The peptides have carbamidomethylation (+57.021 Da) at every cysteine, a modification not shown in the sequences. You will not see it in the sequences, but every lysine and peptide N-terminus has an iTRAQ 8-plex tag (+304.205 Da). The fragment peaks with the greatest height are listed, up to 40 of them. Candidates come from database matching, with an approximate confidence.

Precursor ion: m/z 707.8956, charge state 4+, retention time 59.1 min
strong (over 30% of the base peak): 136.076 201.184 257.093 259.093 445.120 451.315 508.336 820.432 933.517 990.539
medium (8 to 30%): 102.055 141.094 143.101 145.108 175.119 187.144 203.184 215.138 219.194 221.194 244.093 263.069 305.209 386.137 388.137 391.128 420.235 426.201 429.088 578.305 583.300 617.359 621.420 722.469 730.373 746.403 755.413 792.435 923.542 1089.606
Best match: GTDELLGVM[Oxidation]DQVTIINSTLGK
Probability correct: 99%
PTMs: oxidation on M9; Precursor mass error: +2.5 ppm; Intensity explained: 52%; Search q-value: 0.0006; Protein match: Glycine C-acetyltransferase (Gcat, A0A0G2K2Q2); Order not fixed by the main ion series: G1-D3, E4-L5, M9-I15, N16-S17
Peaks accounted for: y2 (508.336) | b5 (820.432) | b7 (990.539) | b6 (933.517) | y1 (451.315) | b3 (578.305) | y3 (621.420) | b8 (1089.606) | internal M[Oxidation]DQ (391.128) | tag ion (305.209) | internal TI-CO (187.144) | internal M[Oxidation]D (263.069) | Imm-E (102.055) | y6 (923.542) | y4 (722.469) | a5 (792.435) | internal TI (215.138) | internal DQ (244.093)

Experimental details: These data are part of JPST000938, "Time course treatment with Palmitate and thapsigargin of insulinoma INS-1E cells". The sample under study is from Rattus rattus. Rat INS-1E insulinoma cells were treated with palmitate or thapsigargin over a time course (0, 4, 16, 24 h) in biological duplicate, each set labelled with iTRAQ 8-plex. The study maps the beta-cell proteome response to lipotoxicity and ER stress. The sample: material: INS-1E insulinoma cells; strain: INS-1E. Digestion of the proteins employed trypsin. How were the spectra acquired? On LTQ Orbitrap Velos, using HCD.